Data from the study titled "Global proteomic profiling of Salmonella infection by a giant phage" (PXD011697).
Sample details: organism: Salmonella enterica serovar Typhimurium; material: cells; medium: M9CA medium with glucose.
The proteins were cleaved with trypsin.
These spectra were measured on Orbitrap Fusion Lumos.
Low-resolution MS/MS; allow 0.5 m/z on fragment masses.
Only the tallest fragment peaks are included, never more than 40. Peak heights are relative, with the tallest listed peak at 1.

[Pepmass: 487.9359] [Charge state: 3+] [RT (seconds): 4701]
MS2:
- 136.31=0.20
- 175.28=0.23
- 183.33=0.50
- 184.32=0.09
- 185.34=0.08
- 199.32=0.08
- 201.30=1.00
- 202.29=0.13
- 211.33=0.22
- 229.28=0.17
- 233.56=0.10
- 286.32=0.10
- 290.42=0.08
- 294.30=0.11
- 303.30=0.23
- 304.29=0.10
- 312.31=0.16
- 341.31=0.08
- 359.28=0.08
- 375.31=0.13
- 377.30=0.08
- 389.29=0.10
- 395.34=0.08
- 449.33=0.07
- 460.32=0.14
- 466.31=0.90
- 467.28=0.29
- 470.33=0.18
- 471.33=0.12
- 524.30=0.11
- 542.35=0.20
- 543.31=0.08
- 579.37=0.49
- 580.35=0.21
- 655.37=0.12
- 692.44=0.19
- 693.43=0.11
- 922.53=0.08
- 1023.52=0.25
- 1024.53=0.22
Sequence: DLPITTELLYQR
How sure: confident
Mods: none | Chemical formula: C66H108N16O21 | Monoisotopic mass: 1460.7875 Da | Precursor neutral mass: 1460.786 Da
Identified fragments: 201.30 [a2] | 466.31 [y3] | 579.37 [y4] | 467.28 [y3 isotope] | 1023.52 [y8] | 175.28 [y1] | 303.30 [y2] | 136.31 [immonium Y] | 692.44 [y5] | 229.28 [b2] | 312.31 [b6-H2O 2+] | 693.43 [y5 isotope] | 922.53 [y7] | 290.42 [y4 2+] | 449.33 [y3-NH3]